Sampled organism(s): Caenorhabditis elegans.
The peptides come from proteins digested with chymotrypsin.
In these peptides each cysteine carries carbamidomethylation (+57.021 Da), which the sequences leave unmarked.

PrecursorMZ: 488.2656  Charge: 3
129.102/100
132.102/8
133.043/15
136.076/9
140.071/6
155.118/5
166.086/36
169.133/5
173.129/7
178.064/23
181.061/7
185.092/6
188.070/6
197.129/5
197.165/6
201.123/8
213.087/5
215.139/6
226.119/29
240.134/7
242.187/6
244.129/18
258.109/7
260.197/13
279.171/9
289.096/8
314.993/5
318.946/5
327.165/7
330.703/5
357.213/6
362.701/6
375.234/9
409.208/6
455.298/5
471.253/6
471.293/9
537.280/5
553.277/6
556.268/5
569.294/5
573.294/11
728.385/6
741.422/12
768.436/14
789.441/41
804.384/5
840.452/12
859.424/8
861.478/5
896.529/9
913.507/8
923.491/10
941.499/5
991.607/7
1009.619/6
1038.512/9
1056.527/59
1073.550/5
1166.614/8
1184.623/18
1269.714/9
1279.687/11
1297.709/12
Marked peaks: a1 at 133.04 | y1 at 166.09 | y2 at 279.17 | b2 at 289.10 | b5-NH3 2+ at 327.17 | int DKL at 357.21 | b8 2+ at 471.25 | b4-NH3 at 556.27 | b4 at 573.29 | b7 at 840.45 | a8 at 913.51 | b8-H2O at 923.49 | b8 at 941.50 | b9-H2O at 1038.51 | b9 at 1056.53 | b10-H2O at 1166.61 | b10 at 1184.62 | a11 at 1269.71 | b11-H2O at 1279.69 | b11 at 1297.71
What it could be:
  CQKRPVATDKLF [99%]
Modified residues: only the fixed ones
Theoretical neutral mass: 1461.7762 Da
Mass error: -0.9 ppm
Explained intensity: 36%
Bonds covered: 7 of 11
From protein: Brix domain-containing protein (lpd-6, O44991)
Location: 151-162
Taxon: Caenorhabditis elegans
Measured neutral mass: 1461.775 Da
Cleavage: one end was not made by the enzyme
Order taken from the database: C1-Q2, K3-R4, P5-A7